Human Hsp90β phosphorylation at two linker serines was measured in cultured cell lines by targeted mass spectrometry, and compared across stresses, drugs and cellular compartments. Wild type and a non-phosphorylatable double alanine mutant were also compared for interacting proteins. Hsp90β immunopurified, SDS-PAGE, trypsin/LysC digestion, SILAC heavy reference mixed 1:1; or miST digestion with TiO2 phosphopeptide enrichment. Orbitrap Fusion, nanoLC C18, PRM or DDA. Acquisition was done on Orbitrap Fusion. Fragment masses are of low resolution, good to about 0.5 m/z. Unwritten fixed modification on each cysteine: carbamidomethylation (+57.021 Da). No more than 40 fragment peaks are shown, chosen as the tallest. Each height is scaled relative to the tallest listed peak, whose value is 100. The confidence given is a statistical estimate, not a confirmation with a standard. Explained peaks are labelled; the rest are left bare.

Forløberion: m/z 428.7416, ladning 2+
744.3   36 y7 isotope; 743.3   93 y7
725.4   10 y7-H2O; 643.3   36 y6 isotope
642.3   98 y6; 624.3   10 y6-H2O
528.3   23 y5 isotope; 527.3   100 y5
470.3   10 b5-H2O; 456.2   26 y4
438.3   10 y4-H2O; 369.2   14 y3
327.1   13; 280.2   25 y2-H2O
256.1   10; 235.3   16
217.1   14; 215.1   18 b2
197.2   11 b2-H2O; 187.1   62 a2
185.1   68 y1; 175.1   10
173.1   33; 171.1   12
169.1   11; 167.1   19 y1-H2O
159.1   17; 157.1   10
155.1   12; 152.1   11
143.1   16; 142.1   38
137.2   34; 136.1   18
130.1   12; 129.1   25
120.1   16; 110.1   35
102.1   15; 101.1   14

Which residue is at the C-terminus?
R = arginine.

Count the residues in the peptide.
It contains 8 residues.

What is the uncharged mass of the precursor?
That works out to 855.469 Da: (m/z − 1.00728) × 2.

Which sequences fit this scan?
ITDASALR(+10.01)
Reliability: near certain

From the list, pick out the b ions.
b2.